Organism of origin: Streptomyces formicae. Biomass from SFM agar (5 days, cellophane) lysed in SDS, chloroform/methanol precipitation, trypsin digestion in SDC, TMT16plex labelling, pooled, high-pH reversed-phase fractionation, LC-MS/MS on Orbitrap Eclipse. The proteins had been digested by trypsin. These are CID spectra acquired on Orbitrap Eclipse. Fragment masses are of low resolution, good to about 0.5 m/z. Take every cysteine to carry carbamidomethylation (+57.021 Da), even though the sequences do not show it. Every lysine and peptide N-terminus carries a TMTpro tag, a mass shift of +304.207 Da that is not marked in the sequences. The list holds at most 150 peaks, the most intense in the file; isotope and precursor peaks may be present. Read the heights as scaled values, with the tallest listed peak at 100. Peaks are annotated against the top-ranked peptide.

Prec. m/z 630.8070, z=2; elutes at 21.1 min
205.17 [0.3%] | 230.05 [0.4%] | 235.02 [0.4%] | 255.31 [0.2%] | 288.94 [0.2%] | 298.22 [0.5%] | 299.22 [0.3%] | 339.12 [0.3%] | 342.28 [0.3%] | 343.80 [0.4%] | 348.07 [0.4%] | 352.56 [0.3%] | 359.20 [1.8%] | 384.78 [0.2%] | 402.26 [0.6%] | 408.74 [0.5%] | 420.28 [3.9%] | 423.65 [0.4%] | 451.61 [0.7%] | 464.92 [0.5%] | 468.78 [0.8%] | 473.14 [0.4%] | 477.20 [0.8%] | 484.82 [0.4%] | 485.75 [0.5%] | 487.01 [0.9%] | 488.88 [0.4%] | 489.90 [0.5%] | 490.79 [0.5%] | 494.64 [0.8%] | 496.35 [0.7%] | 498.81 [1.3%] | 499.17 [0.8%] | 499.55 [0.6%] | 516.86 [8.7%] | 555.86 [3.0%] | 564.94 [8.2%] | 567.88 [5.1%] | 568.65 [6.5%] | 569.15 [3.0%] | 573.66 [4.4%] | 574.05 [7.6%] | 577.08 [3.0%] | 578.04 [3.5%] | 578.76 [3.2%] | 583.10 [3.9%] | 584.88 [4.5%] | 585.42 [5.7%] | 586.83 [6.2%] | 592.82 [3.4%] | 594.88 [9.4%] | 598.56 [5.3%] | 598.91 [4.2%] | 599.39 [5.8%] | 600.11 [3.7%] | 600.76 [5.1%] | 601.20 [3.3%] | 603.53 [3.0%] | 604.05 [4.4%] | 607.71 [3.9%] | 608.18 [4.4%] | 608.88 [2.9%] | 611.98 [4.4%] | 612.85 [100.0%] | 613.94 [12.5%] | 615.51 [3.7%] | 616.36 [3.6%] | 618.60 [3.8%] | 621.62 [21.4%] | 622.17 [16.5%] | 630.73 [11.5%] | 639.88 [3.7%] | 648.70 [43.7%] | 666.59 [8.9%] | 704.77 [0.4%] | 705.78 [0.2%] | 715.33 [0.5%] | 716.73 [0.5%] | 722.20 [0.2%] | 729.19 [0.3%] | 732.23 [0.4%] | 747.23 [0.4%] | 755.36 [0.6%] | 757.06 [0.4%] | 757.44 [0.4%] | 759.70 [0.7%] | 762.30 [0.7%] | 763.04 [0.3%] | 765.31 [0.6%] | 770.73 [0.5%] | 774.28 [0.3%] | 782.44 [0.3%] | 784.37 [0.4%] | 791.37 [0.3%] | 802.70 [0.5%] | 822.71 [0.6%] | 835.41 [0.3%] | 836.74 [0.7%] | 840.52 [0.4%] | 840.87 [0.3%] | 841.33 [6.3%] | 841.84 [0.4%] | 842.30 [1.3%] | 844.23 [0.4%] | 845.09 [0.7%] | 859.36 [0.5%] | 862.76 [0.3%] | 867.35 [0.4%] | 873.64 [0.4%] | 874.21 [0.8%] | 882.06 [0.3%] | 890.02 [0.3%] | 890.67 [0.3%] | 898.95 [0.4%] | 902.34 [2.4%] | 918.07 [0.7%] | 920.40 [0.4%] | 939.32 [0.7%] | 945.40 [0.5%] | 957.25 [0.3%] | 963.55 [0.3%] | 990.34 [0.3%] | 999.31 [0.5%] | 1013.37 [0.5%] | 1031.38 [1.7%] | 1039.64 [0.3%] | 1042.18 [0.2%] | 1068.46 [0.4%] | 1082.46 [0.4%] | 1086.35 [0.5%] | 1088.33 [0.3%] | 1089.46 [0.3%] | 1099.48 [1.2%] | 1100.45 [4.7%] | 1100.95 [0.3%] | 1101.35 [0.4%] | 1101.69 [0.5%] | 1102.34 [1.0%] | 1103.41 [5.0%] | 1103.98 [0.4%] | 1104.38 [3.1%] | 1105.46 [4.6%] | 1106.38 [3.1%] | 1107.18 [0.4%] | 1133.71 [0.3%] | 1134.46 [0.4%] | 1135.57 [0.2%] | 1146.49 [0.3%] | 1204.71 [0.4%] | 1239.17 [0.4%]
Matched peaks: 420.28: b1, 621.62: prec-18^2+, 841.33: y8, 902.34: b6
Rank 1: DGGCAHPSR (0.85)
PTMs: only the fixed ones; Error: -0.6 ppm; Matched intensity: 7%; Bonds covered: 2 of 8; Protein match: Acyl-CoA synthetase (NDP forming) (KY5_5978, A0A291QHK5); Protein positions: 634-642; Precursor neutral mass: 1259.599 Da; Residues the ladder does not order: G2-H6, P7-R9